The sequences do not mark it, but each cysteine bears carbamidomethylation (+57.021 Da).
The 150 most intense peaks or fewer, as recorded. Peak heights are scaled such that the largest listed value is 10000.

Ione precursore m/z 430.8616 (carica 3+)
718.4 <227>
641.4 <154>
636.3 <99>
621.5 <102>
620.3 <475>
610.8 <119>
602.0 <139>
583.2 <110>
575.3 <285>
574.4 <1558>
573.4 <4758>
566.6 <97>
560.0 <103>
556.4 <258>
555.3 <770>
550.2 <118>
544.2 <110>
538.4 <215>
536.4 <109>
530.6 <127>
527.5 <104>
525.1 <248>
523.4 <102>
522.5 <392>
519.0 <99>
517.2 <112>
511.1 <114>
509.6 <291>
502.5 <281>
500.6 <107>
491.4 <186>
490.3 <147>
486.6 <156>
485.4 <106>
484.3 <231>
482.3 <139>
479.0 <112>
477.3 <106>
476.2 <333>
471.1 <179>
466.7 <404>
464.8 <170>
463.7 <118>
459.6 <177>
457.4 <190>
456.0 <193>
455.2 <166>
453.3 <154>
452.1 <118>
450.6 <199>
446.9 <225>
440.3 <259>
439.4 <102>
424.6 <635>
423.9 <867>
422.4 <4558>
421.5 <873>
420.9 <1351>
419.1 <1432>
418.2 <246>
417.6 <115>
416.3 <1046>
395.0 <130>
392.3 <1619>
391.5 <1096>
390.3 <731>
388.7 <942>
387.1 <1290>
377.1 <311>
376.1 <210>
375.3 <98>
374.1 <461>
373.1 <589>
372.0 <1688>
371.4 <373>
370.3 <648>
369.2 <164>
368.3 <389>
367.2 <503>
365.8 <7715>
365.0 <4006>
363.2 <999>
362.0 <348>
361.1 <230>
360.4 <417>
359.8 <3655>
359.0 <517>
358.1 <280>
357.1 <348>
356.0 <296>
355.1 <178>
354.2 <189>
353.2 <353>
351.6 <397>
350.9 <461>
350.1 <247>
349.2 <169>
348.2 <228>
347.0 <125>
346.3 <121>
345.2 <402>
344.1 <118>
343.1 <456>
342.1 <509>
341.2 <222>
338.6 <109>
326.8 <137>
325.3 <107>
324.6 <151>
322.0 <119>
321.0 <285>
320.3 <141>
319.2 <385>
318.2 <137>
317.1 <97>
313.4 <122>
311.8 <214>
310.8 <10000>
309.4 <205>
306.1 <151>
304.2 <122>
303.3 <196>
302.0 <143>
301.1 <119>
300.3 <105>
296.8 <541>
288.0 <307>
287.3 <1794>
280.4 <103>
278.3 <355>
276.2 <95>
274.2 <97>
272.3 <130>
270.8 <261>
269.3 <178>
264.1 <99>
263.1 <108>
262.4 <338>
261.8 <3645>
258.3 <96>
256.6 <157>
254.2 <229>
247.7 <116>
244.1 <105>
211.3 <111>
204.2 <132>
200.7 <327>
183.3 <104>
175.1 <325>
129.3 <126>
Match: unidentified
Measured neutral mass: 1289.563 Da

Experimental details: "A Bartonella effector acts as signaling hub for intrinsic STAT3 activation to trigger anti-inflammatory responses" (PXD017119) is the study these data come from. The sample originates from Mus musculus. Reduction/alkylation, Lys-C and trypsin digestion, C18 desalting, TiO2 phosphopeptide enrichment, LC-MS/MS on LTQ Orbitrap Elite. The mass spectrometer was LTQ Orbitrap Elite. Fragment m/z values are accurate only to about 0.5.